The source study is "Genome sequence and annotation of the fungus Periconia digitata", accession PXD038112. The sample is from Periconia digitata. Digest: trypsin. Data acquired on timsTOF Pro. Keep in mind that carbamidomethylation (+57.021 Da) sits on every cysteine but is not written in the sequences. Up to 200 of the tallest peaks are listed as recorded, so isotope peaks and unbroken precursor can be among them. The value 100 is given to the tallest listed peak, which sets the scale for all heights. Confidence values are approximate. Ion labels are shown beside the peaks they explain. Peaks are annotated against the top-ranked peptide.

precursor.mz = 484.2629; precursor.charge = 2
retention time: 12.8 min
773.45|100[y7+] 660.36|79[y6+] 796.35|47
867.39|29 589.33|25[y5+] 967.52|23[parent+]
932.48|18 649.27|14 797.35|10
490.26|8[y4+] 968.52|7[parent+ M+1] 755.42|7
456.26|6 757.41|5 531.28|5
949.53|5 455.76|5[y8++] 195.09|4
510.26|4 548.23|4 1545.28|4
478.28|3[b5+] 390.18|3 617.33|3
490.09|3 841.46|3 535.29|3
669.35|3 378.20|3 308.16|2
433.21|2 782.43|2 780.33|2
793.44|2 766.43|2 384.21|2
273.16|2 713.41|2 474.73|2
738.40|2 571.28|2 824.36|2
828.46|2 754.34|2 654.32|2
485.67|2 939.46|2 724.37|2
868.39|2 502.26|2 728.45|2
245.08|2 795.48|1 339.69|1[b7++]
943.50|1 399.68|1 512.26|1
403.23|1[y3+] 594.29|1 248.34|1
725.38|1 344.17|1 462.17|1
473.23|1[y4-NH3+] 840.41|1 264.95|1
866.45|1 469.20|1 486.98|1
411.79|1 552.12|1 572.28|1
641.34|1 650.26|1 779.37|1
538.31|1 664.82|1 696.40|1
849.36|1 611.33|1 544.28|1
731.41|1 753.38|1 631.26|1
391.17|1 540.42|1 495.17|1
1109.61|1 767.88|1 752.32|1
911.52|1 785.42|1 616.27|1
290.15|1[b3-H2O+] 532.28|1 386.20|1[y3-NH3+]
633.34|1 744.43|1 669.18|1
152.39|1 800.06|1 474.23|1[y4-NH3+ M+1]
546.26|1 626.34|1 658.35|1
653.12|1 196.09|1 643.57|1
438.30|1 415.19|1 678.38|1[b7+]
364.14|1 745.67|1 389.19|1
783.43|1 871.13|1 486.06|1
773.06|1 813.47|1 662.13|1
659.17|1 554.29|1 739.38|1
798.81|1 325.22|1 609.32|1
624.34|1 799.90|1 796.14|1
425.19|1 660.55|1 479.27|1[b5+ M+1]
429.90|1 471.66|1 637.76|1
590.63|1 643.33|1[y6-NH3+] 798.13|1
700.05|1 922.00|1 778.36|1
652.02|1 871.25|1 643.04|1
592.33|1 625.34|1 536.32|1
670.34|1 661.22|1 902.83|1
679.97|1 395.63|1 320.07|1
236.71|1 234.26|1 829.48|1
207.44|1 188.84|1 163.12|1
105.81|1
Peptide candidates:
1. GHLAVSLDR | very high
Molecular formula: C41H70N14O13; Error: -13.9 ppm; Source protein: ABC transporter domain-containing protein (PDIGIT_LOCUS12746, A0A9W4UP63); Measured neutral mass: 966.511 Da